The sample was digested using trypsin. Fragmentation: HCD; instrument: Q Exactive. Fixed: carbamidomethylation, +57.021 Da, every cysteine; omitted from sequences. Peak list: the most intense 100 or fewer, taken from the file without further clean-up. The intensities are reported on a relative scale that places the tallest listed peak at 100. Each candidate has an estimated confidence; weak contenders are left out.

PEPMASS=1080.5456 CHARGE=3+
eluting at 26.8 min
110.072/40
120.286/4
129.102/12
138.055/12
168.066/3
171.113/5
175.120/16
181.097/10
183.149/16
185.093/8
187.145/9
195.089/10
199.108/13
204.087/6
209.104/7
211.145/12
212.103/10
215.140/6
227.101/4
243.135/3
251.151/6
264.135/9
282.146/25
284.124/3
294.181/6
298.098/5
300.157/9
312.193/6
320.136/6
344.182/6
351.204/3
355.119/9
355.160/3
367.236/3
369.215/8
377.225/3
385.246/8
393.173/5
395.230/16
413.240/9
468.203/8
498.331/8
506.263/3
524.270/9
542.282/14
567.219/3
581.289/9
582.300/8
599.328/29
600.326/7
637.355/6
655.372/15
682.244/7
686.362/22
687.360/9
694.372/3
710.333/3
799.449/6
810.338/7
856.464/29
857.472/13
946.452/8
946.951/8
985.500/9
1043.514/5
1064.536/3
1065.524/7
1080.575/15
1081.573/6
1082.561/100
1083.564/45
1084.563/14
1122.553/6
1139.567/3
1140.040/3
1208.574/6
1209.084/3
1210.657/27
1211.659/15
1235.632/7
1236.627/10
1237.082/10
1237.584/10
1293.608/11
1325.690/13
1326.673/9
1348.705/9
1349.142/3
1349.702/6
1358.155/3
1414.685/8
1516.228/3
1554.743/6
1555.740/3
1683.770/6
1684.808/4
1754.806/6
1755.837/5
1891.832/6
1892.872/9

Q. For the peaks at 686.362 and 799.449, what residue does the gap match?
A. Subtraction gives 113.087, which matches the residue mass of leucine or isoleucine (L/I) (113.084).

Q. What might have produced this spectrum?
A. LPTTLELGHCIIHAENDDKPEGLSPNVNR (confidence 95%)

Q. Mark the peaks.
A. 110.07 Imm-H | 171.11 internal LG | 175.12 y1 | 181.10 internal PT-H2O | 183.15 a2 | 185.09 internal SP | 187.15 internal TL-CO | 195.09 internal GH | 199.11 internal PT | 209.10 internal HA | 211.15 b2 | 212.10 internal PN | 215.14 internal TL | 227.10 internal PE | 243.14 internal LE | 251.15 internal IH | 282.15 internal PTT-H2O | 284.12 internal PEG | 294.18 b3-H2O | 298.10 internal HC | 300.16 internal PTT | 312.19 b3 | 344.18 internal TLE | 355.12 internal GHC | 385.25 a4 | 395.23 b4-H2O | 413.24 b4 | 468.20 internal LGHC | 524.27 internal HCII | 542.28 internal PTTLE | 582.30 y5-NH3 | 599.33 y5 | 600.33 y5+i | 637.36 b6-H2O | 655.37 b6 | 686.36 y6 | 687.36 y6+i | 799.45 y7 | 856.46 y8 | 857.47 y8+i | 946.45 y17²⁺ | 946.95 y17²⁺+i | 985.50 y9 | 1064.54 y10-H2O | 1065.52 y10-NH3 | 1082.56 y10 | 1083.56 y10+i | 1084.56 y10+2i | 1122.55 b10 | 1139.57 y20²⁺ | 1210.66 y11 | 1211.66 y11+i | 1235.63 b11 | 1236.63 b11+i | 1325.69 y12 | 1348.71 b12 | 1349.14 y24-NH3²⁺ | 1349.70 b12+i | 1554.74 y14 | 1555.74 y14+i | 1683.77 y15 | 1754.81 y16

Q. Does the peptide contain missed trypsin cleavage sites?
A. Missed cleavages: none.

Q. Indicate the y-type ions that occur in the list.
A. y1, y5, y6, y7, y8, y9, y10, y11, y12, y14, y15, y16, y17 and y20.

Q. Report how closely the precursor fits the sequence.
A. The theoretical value, m/z 1080.5420, yields a relative error of +3.4 ppm.

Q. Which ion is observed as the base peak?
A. m/z 1082.561 corresponds to y10, i.e. the last 10 residues (PEGLSPNVNR), charge 1+.